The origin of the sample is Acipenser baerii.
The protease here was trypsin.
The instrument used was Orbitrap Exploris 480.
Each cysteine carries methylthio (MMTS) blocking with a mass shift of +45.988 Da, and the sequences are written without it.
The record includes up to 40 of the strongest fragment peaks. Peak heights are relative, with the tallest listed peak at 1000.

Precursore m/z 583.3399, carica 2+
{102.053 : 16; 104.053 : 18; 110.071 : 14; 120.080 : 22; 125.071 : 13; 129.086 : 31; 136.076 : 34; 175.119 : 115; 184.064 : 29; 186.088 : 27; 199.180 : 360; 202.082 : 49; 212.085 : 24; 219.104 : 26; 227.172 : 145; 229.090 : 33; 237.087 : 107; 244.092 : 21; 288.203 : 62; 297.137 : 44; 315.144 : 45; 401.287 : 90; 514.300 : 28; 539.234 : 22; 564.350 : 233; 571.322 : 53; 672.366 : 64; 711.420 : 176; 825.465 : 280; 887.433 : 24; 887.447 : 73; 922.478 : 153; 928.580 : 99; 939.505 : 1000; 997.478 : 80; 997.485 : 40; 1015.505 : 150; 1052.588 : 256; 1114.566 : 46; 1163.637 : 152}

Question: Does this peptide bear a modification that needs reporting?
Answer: Negative.

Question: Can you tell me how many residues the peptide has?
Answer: 9 residues in total.

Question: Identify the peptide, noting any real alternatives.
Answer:
1) ILNNFYILR 0.99

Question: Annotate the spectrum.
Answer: 175.12 (y(1)) | 288.20 (y(2)) | 401.29 (y(3)) | 564.35 (y(4)) | 711.42 (y(5)) | 825.47 (y(6)) | 939.51 (y(7)) | 1052.59 (y(8)) | 922.48 (y(7)-17) | 199.18 (a(2)) | 120.08 (Imm-F) | 136.08 (Imm-Y)